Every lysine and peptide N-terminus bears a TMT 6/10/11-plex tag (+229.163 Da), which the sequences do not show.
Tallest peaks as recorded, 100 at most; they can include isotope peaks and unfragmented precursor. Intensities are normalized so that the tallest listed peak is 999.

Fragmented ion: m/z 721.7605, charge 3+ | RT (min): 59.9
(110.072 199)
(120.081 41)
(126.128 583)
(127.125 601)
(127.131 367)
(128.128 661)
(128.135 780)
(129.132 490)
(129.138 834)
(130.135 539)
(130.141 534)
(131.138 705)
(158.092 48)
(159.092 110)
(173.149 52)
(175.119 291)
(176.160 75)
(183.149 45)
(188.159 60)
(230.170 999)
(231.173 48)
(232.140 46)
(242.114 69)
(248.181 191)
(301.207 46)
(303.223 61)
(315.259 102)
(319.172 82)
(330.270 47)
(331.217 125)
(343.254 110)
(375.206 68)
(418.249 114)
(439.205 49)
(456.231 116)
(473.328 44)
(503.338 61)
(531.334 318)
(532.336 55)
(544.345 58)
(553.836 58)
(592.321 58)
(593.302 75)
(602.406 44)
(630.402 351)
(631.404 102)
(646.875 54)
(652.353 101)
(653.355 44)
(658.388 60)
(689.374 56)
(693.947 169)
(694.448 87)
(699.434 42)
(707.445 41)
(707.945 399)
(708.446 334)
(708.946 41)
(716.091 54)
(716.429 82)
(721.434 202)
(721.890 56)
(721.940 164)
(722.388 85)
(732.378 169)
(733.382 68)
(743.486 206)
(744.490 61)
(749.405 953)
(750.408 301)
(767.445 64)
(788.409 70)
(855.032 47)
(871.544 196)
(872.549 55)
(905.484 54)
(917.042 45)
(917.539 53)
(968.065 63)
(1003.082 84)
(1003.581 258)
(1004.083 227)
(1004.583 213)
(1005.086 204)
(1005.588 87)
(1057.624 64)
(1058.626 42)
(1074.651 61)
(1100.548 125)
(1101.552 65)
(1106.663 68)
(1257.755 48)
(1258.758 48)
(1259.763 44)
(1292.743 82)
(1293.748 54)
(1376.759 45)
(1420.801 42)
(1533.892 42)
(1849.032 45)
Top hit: TSLVLQWKPPVHSGR (confident, 99%)
Monoisotopic mass: 2162.2730 Da
Mass error: -6.2 ppm
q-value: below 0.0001
Taxon: Equus caballus
Order taken from the database: P10-V11
Identified fragments: cleaved tag at 230.170, y7 at 749.405, reporter ion at 129.138, reporter ion at 128.135, reporter ion at 131.138, reporter ion at 128.128, reporter ion at 127.125, reporter ion at 126.128, reporter ion at 130.135, reporter ion at 130.141, reporter ion at 129.132, b8(2+) at 707.945, reporter ion at 127.131, b4 at 630.402, b8(2+) iso1 at 708.446, b3 at 531.334, y7 iso1 at 750.408, y1 at 175.119, b5 at 743.486, H immonium at 110.072, b6 at 871.544, y7-NH3 at 732.378, b1 at 331.217, y4 at 456.231, b2 at 418.249, W immonium at 159.092, b4 iso1 at 631.404, y6 at 652.353, y9 at 1292.743, p-NH3(3+) iso1 at 716.429, y3 at 319.172, y7(2+) at 375.206, y8 at 1106.663, y7-NH3 iso1 at 733.382, y11(2+) at 767.445, b7 at 1057.624, b5 iso1 at 744.490, a3 at 503.338, a1 at 303.223, y8(2+) at 553.836, internal WK at 544.345, b6 iso1 at 872.549, b3 iso1 at 532.336, y9(2+) at 646.875, y9 iso1 at 1293.748, p-NH3(3+) at 716.091, y14(2+) iso1 at 917.539, y4-NH3 at 439.205, cleaved tag iso1 at 231.173, y1-NH3 at 158.092, y2 at 232.140, y14(2+) at 917.042, y6 iso1 at 653.355, a4 at 602.406, y10 at 1420.801, b8-NH3(2+) at 699.434, y11 at 1533.892, b7 iso1 at 1058.626, b8(2+) iso2 at 708.946

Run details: The sample comes from Equus caballus. Recorded for this sample: strain: Warmblood; material: gluteus medius muscle; mixed groups: myofibrillar myopathy and control horses in one TMT10 set; extract: RIPA buffer protein extract, tryptic peptides. The sample was digested using trypsin. Note that the instrument was Q Exactive HF.